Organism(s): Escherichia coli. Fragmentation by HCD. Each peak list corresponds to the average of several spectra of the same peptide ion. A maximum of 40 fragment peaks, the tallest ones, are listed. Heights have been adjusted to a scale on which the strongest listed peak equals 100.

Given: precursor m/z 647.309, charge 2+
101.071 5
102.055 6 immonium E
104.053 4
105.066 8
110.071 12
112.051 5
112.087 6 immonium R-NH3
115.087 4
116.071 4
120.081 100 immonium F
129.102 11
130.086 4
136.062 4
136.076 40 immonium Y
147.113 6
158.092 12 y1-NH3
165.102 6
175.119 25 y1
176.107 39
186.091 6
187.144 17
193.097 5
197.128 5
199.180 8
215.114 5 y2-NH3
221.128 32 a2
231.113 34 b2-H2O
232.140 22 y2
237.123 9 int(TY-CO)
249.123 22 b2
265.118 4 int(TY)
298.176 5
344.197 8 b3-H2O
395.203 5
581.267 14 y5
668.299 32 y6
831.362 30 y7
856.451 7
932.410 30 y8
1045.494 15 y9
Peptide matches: {"FTLTYSGYEGR": "99%"}
Mods: none | Elemental formula: C59H84N14O19 | Share of listed intensity explained: 72% | Bonds covered: 7 of 10 | Order not fixed by the main ion series: F1-T2, G7-E9